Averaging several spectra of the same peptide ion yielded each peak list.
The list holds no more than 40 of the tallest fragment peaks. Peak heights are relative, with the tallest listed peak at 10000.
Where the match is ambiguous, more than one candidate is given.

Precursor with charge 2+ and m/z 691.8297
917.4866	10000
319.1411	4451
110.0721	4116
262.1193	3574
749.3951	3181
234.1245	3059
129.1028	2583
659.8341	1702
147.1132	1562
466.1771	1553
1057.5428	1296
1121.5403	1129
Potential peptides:
1) NFGM[+15.9949]PAPEGYRK, 90%
Elemental formula: C61H91N17O18S | Calculated monoisotopic mass: 1381.6449 Da | Intensity explained: 89% | Bonds covered: 5 of 11 | Protein: Acetyl-coenzyme A carboxylase carboxyl transferase subunit alpha (accA, P0ABD5) | Protein positions: 131-142 | Protein's organism: Escherichia coli | Order taken from the database: N1-F2, P5-A6, P7-R11
Fragment ions: 129.1028 y1-H2O, 147.1132 y1, 234.1245 a2, 262.1193 b2, 319.1411 b3, 466.1771 b4, 659.8341 p-CH4SO^2, 749.3951 y6, 917.4866 y8, 1057.5428 y10-CH4SO, 1121.5403 y10

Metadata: The biological source of the sample is Escherichia coli. Fragmentation type: HCD.